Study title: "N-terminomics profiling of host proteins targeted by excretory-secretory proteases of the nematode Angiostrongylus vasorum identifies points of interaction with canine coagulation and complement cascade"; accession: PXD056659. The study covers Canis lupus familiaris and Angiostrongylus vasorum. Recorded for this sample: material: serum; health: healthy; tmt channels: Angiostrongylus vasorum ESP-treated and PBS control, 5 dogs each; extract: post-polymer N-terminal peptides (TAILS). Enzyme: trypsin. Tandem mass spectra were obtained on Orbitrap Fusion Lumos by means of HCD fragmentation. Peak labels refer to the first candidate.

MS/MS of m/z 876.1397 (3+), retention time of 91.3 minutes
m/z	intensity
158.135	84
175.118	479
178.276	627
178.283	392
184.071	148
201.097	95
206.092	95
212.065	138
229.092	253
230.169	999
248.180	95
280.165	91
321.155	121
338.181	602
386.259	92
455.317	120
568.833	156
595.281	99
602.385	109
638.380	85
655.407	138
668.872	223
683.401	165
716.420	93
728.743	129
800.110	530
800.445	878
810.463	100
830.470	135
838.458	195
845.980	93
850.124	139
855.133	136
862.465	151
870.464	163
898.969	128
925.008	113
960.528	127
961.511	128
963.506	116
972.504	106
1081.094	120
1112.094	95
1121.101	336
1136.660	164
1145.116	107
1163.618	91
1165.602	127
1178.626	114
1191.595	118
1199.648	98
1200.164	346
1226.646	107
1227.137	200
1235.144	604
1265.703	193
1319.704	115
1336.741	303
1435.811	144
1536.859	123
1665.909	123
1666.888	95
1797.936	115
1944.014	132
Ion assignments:
y1 +R: 175.118
y2 +Y: 338.181
y4 +QE: 595.281
y7 +K(+229.16)AL: 1136.660
y7 2+: 568.833
y8 +E: 1265.703
y9 +A: 1336.741
y9 2+: 668.872
y10 +V: 1435.811
y11 +T: 1536.859
y12 +E: 1665.909
y13 2+ +M: 898.969
y14 +F: 1944.014
y14 2+: 972.504
y16 2+ +PK(+229.16): 1199.648
y16 3+: 800.110
b2 +NN: 229.092
b4 +PK(+229.16): 683.401
b5 +F: 830.470
b6 +M: 961.511
b8 +ET: 1191.595
b16 2+: 1145.116
b17 2+ +Y: 1226.646
y2-NH3: 321.155
y9-NH3: 1319.704
y14-H2O 2+: 963.506
b2-NH3: 212.065
a2: 201.097
a4: 655.407
precursor-NH3 3+: 870.464
PK(+229.16)F internal: 602.385
PK(+229.16)FME internal: 862.465
intact tag: 230.169
y16 3+ 13C: 800.445
Matches:
#1 NNPK(+229.16)FMETVAEK(+229.16)ALQEYR [0.99]
Elemental formula: C111[13C]8H190N28[15N]2O34S | Calculated mass: 2625.3991 Da | Explained intensity: 60% | Cleavages seen: 12 of 17 | Measured neutral mass: 2625.397 Da | Residues the ladder does not order: P3-K4, K12-L14, Q15-E16